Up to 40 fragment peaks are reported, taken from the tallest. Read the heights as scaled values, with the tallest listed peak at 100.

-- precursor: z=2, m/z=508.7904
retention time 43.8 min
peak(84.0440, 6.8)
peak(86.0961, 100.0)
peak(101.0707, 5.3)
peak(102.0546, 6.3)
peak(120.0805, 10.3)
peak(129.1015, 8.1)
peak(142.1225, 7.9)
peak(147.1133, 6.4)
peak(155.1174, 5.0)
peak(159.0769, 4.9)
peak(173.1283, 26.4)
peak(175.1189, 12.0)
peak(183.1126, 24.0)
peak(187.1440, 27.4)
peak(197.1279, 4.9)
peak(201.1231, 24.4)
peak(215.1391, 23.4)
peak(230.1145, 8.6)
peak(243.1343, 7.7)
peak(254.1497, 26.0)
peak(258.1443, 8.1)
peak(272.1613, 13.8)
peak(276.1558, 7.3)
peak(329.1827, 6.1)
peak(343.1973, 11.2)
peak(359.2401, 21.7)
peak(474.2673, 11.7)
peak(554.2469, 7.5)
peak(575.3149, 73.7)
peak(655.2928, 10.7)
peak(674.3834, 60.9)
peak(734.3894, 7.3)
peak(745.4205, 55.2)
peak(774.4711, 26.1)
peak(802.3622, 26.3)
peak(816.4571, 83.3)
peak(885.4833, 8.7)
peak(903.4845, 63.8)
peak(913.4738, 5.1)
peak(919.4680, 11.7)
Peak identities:
- immonium L/I, 86.0961
- internal SA, 159.0769
- a(2), 173.1283
- y(1), 175.1189
- b(2)-H2O, 183.1126
- b(2), 201.1231
- internal SAA, 230.1145
- b(3)-H2O, 254.1497
- b(3), 272.1613
- y(6)-NH3^2+, 329.1827
- b(4), 343.1973
- y(3), 359.2401
- y(4), 474.2673
- y(5), 575.3149
- y(6), 674.3834
- y(7), 745.4205
- y(8), 816.4571
- y(9)-H2O, 885.4833
- y(9), 903.4845
Candidates:
1. LSAAVTDAIR (confident, 99%)
Molecular formula: C43H77N13O15; Intensity explained: 74%; Bond coverage: 8 of 9; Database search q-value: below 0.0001; Species: Toxoplasma gondii

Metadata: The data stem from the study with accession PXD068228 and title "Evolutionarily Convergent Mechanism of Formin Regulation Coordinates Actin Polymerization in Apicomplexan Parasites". The sample material stems from Toxoplasma gondii ME49. Sample details: strain: ME49; extract: in-gel tryptic digest. Peptides were generated by digestion with trypsin. Recorded on Orbitrap Eclipse.